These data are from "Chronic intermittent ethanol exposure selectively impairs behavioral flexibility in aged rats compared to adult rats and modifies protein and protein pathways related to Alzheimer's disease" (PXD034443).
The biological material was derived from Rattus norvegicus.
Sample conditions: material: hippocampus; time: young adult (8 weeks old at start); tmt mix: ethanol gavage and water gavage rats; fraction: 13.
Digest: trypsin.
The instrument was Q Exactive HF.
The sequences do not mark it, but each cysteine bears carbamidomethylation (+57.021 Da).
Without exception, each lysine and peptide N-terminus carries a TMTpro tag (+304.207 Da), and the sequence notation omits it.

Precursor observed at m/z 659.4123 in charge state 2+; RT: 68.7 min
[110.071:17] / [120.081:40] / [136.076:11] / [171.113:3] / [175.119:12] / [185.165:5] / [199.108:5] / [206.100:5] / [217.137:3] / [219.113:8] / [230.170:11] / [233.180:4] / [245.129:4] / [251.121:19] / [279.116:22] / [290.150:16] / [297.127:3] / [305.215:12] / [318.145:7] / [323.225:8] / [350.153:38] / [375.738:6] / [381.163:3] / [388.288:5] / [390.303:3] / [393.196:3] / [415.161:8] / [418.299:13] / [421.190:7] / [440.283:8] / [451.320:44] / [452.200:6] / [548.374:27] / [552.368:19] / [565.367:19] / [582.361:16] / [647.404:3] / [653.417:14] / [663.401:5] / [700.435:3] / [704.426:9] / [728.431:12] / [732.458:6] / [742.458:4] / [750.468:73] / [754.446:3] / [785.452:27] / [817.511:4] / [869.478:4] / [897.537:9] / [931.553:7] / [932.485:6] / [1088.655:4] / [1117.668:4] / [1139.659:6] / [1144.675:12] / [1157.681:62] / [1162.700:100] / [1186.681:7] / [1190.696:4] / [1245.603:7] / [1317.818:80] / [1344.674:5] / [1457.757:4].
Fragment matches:
| m/z | ion |
|---|---|
| 175.119 | y1 |
| 305.215 | tag ion |
| 548.374 | a3 |
| 647.404 | b4 |
| 704.426 | b5 |
| 742.458 | y7 |
| 817.511 | b6 |
| 931.553 | b7 |
| 1317.818 | precursor |
Shortlist:
  GTIAGLNVLR: fair, 75%
Measured neutral mass: 1316.810 Da